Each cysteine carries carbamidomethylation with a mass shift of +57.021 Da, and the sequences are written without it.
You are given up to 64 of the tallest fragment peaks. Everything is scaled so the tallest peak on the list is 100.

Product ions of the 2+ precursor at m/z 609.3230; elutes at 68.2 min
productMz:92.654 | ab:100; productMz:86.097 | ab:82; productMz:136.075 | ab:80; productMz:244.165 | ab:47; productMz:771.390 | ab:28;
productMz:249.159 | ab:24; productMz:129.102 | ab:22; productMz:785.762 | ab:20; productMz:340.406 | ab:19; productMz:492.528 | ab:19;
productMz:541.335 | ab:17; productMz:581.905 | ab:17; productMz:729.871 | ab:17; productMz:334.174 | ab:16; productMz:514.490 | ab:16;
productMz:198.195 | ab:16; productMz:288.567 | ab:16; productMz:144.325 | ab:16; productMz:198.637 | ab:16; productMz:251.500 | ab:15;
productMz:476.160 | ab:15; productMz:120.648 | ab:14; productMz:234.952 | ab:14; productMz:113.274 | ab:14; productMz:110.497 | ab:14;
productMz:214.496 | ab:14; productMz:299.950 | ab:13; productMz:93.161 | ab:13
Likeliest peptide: LGYLDDPTVPK
Certainty: fairly high, 90%
Modified residues: none | Molecular formula: C56H88N12O18 | Theoretical neutral mass: 1216.6340 Da | Mass error: -2.1 ppm | Intensity explained: 41% | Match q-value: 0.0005 | Protein: Glucose-6-phosphate 1-dehydrogenase (G6PD, A0A671W2T6) | Species: Sparus aurata | Precursor neutral mass: 1216.631 Da | Residues the ladder does not order: L1-Y3, P7-V9, P10-K11
Fragment assignments:
imm. L/I	86.097
imm. Y	136.075
y2+	244.165
y7+	771.390
y1-H2O+	129.102
y5+	541.335
b3+	334.174

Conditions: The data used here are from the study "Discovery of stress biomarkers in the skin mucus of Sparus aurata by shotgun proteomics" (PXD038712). The sample analysed here came from Sparus aurata. The sample: material: skin mucus; treatment: hypoxia. Digestion: trypsin. Acquisition instrument: Q Exactive.